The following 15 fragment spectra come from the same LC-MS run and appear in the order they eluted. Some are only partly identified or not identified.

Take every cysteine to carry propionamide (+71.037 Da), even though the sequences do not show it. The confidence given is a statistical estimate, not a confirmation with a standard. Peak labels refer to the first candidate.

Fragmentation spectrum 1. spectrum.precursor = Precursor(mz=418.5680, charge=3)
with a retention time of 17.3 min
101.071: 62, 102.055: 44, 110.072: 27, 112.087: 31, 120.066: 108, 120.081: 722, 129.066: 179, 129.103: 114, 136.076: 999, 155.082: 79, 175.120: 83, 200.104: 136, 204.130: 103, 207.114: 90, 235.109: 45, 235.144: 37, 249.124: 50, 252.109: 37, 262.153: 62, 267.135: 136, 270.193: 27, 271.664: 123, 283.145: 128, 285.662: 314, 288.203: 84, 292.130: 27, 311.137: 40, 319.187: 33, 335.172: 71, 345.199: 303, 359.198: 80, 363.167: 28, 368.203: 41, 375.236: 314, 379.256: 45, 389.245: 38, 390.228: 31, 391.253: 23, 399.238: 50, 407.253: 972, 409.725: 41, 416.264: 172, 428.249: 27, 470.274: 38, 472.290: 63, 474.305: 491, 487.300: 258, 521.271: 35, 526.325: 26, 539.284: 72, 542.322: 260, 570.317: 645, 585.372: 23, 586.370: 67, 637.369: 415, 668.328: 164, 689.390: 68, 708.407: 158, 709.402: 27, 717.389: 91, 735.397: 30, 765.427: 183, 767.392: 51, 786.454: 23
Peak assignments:
  175.12 y1
  288.20 y2
  416.26 y3
  487.30 y4
  586.37 y5
  786.45 y7
  539.28 b5
  668.33 b6
  767.39 b7
  270.19 y2-H2O
  399.24 y3-NH3
  470.27 y4-NH3
  521.27 b5-H2O
  102.06 a1
  101.07 imm. Q
  112.09 imm. R-NH3
ID: EE[-18.0106]VKAEVAQLR
Assignment confidence: doubtful
Other contenders: E[-18.0106]EVKAEVAQLR (doubtful)
Too few site-determining ions to place the modification firmly.
Observed mass: 1252.682 Da

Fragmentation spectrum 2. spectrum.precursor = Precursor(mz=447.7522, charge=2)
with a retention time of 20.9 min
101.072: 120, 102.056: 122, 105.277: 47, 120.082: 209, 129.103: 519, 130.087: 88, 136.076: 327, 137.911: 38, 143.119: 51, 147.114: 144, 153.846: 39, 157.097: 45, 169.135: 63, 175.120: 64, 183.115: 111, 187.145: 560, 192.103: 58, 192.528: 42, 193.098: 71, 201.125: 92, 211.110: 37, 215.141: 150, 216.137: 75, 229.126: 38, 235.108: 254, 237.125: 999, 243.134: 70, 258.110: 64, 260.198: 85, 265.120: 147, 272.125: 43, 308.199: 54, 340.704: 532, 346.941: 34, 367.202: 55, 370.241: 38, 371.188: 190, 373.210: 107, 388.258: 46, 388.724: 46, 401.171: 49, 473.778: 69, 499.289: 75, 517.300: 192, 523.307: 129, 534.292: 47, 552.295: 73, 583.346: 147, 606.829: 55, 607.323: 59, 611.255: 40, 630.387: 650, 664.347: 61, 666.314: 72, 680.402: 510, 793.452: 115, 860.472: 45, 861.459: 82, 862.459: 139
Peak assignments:
  147.11 y1
  260.20 y2
  388.26 y3
  517.30 y4
  630.39 y5
  793.45 y6
  265.12 b2
  129.10 y1-H2O
  130.09 y1-NH3
  499.29 y4-H2O
  237.13 a2
  101.07 imm. Q
  102.06 imm. E
  136.08 imm. Y
ID: TYLEQIK
Assignment confidence: confident
Molecular formula: C41H67N9O13
Observed mass: 893.490 Da

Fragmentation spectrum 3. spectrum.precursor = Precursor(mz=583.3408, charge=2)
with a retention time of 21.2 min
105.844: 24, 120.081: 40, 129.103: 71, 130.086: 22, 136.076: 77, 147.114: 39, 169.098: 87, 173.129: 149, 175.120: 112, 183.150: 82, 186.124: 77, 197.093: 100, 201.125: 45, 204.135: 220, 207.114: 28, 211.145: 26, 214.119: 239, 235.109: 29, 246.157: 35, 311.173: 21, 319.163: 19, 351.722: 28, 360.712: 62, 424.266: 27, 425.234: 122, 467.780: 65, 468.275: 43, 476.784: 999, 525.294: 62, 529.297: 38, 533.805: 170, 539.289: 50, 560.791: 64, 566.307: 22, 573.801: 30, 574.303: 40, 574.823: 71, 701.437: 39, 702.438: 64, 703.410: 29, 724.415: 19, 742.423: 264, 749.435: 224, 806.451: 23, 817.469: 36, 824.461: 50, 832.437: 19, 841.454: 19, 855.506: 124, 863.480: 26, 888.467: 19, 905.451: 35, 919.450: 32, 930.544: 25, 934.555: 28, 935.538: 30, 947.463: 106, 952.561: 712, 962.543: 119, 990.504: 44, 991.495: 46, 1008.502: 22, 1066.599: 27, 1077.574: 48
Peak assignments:
  147.11 y1
  204.14 y2
  319.16 y3
  529.30 y5
  742.42 y7
  855.51 y8
  952.56 y9
  476.78 y9++
  1066.60 y10
  533.81 y10++
  214.12 b2
  311.17 b3
  424.27 b8++
  962.54 b9
  129.10 y1-H2O
  130.09 y1-NH3
  724.42 y7-H2O
  934.56 y9-H2O
  935.54 y9-NH3
  467.78 y9-H2O++
  468.28 y9-NH3++
  525.29 y10-NH3++
  197.09 b2-NH3
  186.12 a2
  574.82 precursor-NH3++
  183.15 internal-PL-CO
  211.15 internal-PL
ID: VNPLGRPLDGK
Assignment confidence: confident
Molecular formula: C51H88N16O15
Observed mass: 1164.667 Da

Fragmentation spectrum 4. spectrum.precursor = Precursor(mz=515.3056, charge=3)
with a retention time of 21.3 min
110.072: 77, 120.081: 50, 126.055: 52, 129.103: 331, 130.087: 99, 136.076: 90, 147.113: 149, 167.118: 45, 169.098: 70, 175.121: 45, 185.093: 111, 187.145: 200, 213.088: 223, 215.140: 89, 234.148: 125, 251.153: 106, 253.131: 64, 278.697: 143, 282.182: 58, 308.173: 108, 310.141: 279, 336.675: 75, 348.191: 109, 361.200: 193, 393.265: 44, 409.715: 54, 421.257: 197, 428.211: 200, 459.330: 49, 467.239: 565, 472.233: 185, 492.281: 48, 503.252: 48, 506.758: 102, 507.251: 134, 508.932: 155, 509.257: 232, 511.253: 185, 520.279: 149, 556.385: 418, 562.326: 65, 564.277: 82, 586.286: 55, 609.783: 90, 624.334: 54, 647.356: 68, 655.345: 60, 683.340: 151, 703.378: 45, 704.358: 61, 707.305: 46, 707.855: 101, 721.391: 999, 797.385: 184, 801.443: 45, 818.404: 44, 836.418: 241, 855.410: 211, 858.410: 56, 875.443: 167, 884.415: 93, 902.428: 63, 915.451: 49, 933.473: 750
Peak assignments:
  147.11 y1
  459.33 y4
  556.39 y5
  278.70 y5++
  562.33 y11++
  251.15 b2
  308.17 b3
  421.26 b4
  647.36 b6
  409.72 b8++
  875.44 b9
  129.10 y1-H2O
  130.09 y1-NH3
  858.41 b9-NH3
  393.27 a4
  110.07 imm. H
ID: LHGIPENGGIPALKK
Assignment confidence: confident
Molecular formula: C70H118N20O19
Observed mass: 1542.895 Da

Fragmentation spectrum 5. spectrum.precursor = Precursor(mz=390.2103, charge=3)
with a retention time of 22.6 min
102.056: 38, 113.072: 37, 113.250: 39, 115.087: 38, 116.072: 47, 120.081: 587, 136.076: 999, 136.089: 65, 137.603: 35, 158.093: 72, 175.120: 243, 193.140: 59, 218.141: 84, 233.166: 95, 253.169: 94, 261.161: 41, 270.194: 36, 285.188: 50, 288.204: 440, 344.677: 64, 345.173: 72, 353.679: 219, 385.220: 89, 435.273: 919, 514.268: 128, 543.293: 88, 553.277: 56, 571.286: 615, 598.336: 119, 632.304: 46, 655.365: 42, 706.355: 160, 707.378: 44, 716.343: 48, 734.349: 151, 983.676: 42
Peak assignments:
  175.12 y1
  288.20 y2
  435.27 y3
  218.14 y3++
  598.34 y4
  655.37 y5
  270.19 b2
  385.22 b3
  514.27 b4
  571.29 b5
  734.35 b6
  158.09 y1-NH3
  253.17 b2-NH3
  553.28 b5-H2O
  716.34 b6-H2O
  543.29 a5
  706.36 a6
  233.17 internal-FI-CO
  261.16 internal-FI
  120.08 imm. F
  136.08 imm. Y
ID: LRDQ[+0.9840]GYFIR
Assignment confidence: confident
Molecular formula: C53H81N15O15
Observed mass: 1167.609 Da

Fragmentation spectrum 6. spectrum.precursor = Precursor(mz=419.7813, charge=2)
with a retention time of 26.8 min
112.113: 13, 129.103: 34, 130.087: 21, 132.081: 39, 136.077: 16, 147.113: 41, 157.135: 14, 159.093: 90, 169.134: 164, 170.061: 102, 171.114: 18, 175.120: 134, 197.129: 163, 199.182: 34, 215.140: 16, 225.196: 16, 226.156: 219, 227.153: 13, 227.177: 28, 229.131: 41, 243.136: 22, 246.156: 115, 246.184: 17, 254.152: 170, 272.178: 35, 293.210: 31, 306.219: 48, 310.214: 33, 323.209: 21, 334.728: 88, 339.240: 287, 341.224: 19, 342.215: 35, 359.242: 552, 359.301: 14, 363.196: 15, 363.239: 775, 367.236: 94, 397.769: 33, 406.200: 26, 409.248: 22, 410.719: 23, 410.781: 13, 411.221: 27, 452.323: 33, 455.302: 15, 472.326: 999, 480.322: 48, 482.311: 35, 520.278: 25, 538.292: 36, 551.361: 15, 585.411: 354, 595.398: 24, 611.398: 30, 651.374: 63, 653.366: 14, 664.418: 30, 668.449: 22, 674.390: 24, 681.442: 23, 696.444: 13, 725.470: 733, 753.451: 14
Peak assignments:
  175.12 y1
  246.16 y2
  359.24 y3
  472.33 y4
  585.41 y5
  293.21 y5++
  668.45 y6
  334.73 y6++
  725.47 y7
  363.24 y7++
  171.11 b2
  254.15 b3
  367.24 b4
  480.32 b5
  229.13 y2-NH3
  342.22 y3-NH3
  455.30 y4-NH3
  226.16 a3
  339.24 a4
  452.32 a5
  169.13 internal-T[-18.0106]L-CO
  197.13 internal-T[-18.0106]L
  199.18 internal-LI-CO
  227.18 internal-LI
  310.21 internal-T[-18.0106]LI
ID: LGT[-18.0106]LILAR
Assignment confidence: fairly confident
Molecular formula: C39H71N11O9
Observed mass: 837.548 Da

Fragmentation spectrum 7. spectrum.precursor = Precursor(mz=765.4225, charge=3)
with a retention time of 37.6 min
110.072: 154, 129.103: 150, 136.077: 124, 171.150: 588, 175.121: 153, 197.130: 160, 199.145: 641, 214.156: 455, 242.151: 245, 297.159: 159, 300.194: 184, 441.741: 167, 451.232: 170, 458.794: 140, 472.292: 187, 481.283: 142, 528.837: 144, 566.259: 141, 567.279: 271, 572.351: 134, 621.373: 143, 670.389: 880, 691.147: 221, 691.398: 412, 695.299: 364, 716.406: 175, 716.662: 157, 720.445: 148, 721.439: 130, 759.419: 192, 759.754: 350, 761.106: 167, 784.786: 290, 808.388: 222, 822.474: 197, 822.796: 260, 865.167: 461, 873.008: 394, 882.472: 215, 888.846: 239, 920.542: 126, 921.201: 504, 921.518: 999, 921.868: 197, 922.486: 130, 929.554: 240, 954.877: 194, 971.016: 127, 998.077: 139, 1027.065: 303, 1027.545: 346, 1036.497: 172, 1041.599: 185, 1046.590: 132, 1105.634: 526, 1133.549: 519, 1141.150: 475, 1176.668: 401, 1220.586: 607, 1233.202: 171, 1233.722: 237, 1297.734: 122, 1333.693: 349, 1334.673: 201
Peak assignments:
  175.12 y1
  451.23 y3
  566.26 y4
  695.30 y5
  808.39 y6
  1036.50 y8
  1133.55 y9
  567.28 y9++
  1220.59 y10
  1027.07 y17++
  242.15 b2
  472.29 b8-H2O++
  528.84 b9-H2O++
  572.35 b10-H2O++
  621.37 b11-NH3++
  214.16 a2
  759.42 precursor-H2O+++
  110.07 imm. H
  759.75 precursor-H2O+++ isotope
ID: QILVEKHLISPDLLEN[+0.9840]FER
Assignment confidence: confident
Molecular formula: C104H168N26O32
Observed mass: 2293.246 Da

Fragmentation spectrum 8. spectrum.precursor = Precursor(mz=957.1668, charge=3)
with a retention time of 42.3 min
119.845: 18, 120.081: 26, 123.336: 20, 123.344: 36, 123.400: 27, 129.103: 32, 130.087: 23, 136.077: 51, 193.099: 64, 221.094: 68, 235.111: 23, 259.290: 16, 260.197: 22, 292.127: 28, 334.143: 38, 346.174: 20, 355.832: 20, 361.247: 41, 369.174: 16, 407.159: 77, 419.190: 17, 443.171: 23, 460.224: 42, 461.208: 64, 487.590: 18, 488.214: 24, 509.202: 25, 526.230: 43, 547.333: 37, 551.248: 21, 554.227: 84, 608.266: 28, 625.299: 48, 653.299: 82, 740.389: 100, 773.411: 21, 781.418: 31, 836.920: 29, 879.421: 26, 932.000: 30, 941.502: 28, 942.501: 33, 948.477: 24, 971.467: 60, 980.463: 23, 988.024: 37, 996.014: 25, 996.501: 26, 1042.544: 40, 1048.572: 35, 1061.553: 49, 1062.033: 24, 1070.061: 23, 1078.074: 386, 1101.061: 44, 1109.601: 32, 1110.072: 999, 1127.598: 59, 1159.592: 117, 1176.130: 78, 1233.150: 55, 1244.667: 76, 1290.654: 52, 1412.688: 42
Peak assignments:
  260.20 y2
  361.25 y3
  547.33 y4
  781.42 y13++
  932.00 y16++
  996.01 y18++
  221.09 b2
  292.13 b3
  407.16 b4
  554.23 b5
  129.10 y1-H2O
  130.09 y1-NH3
  193.10 a2
  526.23 a5
  120.08 imm. F
  136.08 imm. Y
ID: GYADFIPLGASTIPLRGSEDIM[+15.9949]WTIK with an M+2 precursor
Assignment confidence: leaning
Other contenders: GYADFIPLGASTIP[+15.9949]LRGSEDIMWTIK with an M+2 precursor (doubtful); GYADFIP[+15.9949]LGASTIPLRGSEDIMWTIK with an M+2 precursor (doubtful)
Too few site-determining ions to place the modification firmly.
Observed mass: 2868.479 Da (M+2 peak)

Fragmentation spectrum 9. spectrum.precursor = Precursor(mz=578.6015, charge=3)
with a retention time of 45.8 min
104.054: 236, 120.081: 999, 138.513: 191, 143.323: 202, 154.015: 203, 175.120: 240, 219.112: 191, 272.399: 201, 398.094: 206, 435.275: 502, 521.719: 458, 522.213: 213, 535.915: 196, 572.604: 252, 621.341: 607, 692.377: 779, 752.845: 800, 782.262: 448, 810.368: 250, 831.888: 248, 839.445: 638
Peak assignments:
  175.12 y1
  435.28 y3
  621.34 y5
  692.38 y6
  839.45 y7
  752.85 y14++
  535.92 y15+++
  831.89 y16++
  782.26 b9
  572.60 precursor-H2O+++
  120.08 imm. F
ID: AGTGGEEAALFAADLFR with a calcium ion in place of two protons (+37.947 Da); the site is not settled
Assignment confidence: fairly confident
Observed mass: 1732.783 Da

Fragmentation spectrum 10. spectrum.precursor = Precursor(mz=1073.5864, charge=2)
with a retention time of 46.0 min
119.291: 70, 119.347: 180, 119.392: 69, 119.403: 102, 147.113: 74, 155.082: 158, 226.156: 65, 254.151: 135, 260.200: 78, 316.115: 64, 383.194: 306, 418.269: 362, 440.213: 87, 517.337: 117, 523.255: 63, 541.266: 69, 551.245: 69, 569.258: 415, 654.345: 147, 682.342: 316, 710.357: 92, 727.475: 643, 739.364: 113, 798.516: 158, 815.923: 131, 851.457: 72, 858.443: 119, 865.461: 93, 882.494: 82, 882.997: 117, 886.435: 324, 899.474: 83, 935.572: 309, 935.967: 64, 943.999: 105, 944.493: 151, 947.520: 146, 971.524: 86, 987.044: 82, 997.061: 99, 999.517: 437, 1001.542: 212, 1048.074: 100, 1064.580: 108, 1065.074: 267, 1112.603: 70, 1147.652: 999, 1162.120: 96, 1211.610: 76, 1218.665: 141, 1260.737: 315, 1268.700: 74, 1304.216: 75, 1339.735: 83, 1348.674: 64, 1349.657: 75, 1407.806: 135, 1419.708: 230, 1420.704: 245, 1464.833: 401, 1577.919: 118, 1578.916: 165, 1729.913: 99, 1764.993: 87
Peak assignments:
  147.11 y1
  260.20 y2
  418.27 y4
  517.34 y5
  727.48 y7
  798.52 y8
  935.57 y9
  1147.65 y11
  1260.74 y12
  1407.81 y13
  1464.83 y14
  1577.92 y15
  882.49 y17++
  155.08 b2
  254.15 b3
  383.19 b4
  440.21 b5
  569.26 b6
  682.34 b7
  739.36 b8
  886.44 b9
  999.52 b10
  1211.61 b12
  1348.67 b13
  1419.71 b14
  710.36 b14++
  944.00 b19++
  551.25 b6-H2O
  899.47 b18-H2O++
  226.16 a3
  541.27 a6
  654.35 a7
  858.44 a9
  971.52 a10
  1064.58 precursor-H2O++
  1065.07 precursor-NH3++
  316.12 internal-EGE
  883.00 y17++ isotope
  944.49 b19++ isotope
  1420.70 b14 isotope
  1578.92 y15 isotope
ID: PGVEGELGFLPDHAPLVSALK
Assignment confidence: confident
Molecular formula: C99H156N24O29
Observed mass: 2145.158 Da

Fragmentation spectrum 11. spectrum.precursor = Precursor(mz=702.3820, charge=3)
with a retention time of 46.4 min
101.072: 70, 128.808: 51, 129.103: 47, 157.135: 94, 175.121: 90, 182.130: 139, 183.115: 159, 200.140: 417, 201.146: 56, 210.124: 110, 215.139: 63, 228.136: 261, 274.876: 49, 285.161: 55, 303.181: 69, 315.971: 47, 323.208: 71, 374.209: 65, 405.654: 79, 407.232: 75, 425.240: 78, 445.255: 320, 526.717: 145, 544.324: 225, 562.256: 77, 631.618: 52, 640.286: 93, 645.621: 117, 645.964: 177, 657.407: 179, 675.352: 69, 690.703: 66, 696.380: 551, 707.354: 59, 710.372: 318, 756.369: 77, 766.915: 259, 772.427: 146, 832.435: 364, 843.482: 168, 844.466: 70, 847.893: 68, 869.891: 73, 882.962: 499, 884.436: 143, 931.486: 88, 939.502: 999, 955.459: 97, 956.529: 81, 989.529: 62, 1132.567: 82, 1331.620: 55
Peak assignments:
  175.12 y1
  303.18 y3
  374.21 y4
  445.26 y5
  544.32 y6
  657.41 y7
  772.43 y8
  843.48 y9
  228.14 b2
  210.12 b2-H2O
  101.07 a1
  200.14 a2
ID: QVYAMLAQNGALADLVAAGAR with an M+2 precursor
Assignment confidence: fairly confident
Other contenders: QVYAMLAQN[+0.9840]GALADLVAAGAR with an M+1 precursor (doubtful)
The extra dalton could be deamidation or an isotope peak.
Molecular formula: C91H151N27O28S
Observed mass: 2104.124 Da (M+2 peak)

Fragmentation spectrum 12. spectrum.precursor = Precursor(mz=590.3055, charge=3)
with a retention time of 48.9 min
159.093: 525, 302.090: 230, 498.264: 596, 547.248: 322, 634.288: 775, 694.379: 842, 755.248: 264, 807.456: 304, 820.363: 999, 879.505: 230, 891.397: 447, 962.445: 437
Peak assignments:
  547.25 y4
  634.29 y5
  820.36 y6
  891.40 y7
  962.45 y8
  498.26 b5
  694.38 b7
  807.46 b8
  159.09 imm. W
ID: PTDLAPVLAAWSEENR
Assignment confidence: fairly confident
Molecular formula: C78H121N21O26
Observed mass: 1767.895 Da

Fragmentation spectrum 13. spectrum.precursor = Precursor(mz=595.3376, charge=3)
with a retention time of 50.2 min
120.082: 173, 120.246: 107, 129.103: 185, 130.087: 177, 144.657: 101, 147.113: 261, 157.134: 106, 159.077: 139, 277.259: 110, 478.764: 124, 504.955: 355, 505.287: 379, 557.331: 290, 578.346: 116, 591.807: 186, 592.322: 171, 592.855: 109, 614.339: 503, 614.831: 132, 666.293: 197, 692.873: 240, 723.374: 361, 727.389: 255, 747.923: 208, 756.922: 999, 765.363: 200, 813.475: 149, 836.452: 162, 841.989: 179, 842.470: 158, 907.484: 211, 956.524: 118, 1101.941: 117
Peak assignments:
  147.11 y1
  557.33 y5
  756.92 y14++
  504.96 y14+++
  813.48 y15++
  841.99 y16++
  159.08 b2
  129.10 y1-H2O
  130.09 y1-NH3
  747.92 y14-H2O++
  505.29 y14+++ isotope
ID: TGLPLLAVLPVDPELAK + a calcium ion in place of two protons (+37.947 Da) (site open)
Assignment confidence: tentative
Observed mass: 1782.991 Da

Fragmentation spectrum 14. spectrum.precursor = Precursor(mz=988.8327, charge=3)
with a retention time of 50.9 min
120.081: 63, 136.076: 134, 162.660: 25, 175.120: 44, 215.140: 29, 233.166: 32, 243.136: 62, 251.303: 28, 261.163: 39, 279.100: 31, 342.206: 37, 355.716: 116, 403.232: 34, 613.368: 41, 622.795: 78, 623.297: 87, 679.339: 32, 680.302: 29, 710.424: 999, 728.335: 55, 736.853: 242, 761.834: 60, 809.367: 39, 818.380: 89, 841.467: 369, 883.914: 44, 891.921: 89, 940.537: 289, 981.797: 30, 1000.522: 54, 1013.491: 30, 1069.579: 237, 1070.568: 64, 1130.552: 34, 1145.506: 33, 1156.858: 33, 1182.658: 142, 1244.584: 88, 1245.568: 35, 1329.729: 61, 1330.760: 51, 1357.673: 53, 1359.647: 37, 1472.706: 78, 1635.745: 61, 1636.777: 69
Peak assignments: no assignments
ID: unknown
Observed mass: 2963.476 Da

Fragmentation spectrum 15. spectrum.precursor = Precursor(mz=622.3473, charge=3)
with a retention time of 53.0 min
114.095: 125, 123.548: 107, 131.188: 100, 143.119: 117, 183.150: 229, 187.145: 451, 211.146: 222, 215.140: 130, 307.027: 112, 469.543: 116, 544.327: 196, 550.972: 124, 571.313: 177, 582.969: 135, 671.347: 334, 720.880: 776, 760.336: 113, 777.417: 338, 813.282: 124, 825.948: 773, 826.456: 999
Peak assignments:
  544.33 y5
  571.31 y10++
  671.35 y12++
  720.88 y13++
  777.42 y14++
  825.95 y15++
  550.97 y15+++
  215.14 b2
  187.15 a2
  183.15 internal-LP-CO
  211.15 internal-LP
  826.46 y15++ isotope
ID: TLPLVAEYADILQIGAR and a sodium ion in place of a proton (+21.982 Da), position not fixed by the fragments
Assignment confidence: tentative
Observed mass: 1864.020 Da

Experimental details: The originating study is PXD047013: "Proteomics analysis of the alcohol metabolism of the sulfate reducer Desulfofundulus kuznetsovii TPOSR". Derived from Desulfofundulus sp. TPOSR. Conditions of this sample: strain: TPOSR (DSM 110707); genome: GCF_011393055.1; material: cells; treatment: lactate (20 mM) as electron donor; time: mid-exponential phase. The digest was prepared with trypsin. The peptide ions were fragmented by HCD; the mass spectrometer was Orbitrap Exploris 480.